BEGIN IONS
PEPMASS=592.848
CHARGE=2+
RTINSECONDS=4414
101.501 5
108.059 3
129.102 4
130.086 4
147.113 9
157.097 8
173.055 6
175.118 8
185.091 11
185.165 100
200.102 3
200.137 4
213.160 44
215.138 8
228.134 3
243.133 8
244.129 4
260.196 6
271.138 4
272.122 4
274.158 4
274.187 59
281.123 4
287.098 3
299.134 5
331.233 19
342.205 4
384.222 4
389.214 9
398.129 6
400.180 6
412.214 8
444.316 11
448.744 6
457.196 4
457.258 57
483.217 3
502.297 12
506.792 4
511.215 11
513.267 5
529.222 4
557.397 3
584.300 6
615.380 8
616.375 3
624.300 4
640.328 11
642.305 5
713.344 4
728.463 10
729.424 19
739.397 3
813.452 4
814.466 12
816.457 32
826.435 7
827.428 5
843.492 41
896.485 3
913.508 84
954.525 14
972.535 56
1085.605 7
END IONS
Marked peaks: 129.102 y1-H2O, 130.086 y1-NH3, 147.113 y1, 185.165 a2, 213.160 b2, 260.196 y2, 287.098 internal-N(deam)GN, 331.233 y3, 342.205 b3, 400.180 internal-N(deam)GNI, 444.316 y4, 557.397 y5, 728.463 y7, 843.492 y8, 954.525 y9-H2O, 972.535 y9, 1085.605 y10
Putative peptide: VLEN(deam)GNIIALK
Match confidence: 0.98
Lower-ranked matches: none
Elemental formula: C53H93N13O17
Calculated monoisotopic mass: 1183.6812 Da
Explained intensity: 41%
Precursor neutral mass: 1183.681 Da
Order taken from the database: G5-N6

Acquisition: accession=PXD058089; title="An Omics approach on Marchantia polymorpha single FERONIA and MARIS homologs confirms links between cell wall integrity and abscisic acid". This sample is of Marchantia polymorpha origin. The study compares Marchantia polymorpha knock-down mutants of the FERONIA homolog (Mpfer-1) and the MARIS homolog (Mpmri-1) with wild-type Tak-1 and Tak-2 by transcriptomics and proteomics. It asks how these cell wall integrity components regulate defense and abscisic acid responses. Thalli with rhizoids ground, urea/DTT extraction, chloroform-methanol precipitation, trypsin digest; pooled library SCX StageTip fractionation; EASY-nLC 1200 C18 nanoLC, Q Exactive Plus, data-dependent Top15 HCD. The sample: run type: fraction series; material: thallus with rhizoids; pooled conditions: Tak-1, Tak-2, Mpfer-1, Mpmri-1; extract: strong cation exchange fractionation; fraction: SCX fraction 5. Proteins were subjected to digestion with trypsin. How were the spectra acquired? On Q Exactive Plus, using HCD.